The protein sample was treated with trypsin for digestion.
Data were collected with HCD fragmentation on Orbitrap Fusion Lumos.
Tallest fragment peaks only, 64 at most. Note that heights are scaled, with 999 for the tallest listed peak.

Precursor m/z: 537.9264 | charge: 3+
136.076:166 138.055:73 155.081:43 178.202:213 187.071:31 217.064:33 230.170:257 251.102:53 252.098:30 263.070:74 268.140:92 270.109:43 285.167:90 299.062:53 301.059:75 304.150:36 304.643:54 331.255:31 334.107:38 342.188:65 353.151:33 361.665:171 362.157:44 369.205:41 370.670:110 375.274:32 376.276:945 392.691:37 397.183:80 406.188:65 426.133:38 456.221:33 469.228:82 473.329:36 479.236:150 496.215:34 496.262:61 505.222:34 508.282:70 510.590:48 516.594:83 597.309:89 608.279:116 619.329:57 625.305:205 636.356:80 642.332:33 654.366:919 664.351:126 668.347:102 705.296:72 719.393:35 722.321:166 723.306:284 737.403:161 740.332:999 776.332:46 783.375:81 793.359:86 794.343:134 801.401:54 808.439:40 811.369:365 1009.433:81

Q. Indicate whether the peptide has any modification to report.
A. Yes, it carries oxidation on M9 and a TMT 6/10/11-plex tag on K12.

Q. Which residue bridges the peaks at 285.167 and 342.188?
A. The gap amounts to 57.021; the matching residue is glycine (G) at residue mass 57.021.

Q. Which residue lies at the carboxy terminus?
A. Lysine, K.

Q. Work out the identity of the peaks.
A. imm Y at 136.076, internal GP at 155.081, internal GE at 187.071, whole tag at 230.170, internal M(+15.99)D at 263.070, b2-NH3 at 268.140, b2 at 285.167, b6-H2O^2 at 304.150, b6-NH3^2 at 304.643, internal DAM(+15.99) at 334.107, b3 at 342.188, b7-H2O^2 at 361.665, b7-NH3^2 at 362.157, b7^2 at 370.670, y1 at 376.276, y4-NH3^2 at 392.691, b8-H2O^2 at 397.183, b8^2 at 406.188, internal M(+15.99)DY at 426.133, b5-NH3 at 479.236, b5 at 496.262, precursor-CH4SO^3 at 516.594, a6 at 597.309, b6-NH3 at 608.279, b6 at 625.305, y3-H2O at 636.356, y3 at 654.366, b7-H2O at 722.321, b7-NH3 at 723.306, y4-CH4SO at 737.403, b7 at 740.332, a8 at 783.375, b8-H2O at 793.359, b8-NH3 at 794.343, y4 at 801.401, y5-CH4SO at 808.439, b8 at 811.369, b10-CH4SO at 1009.433

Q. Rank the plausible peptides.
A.
1. QRGPGEDAM(+15.99)DYK(+229.16): confident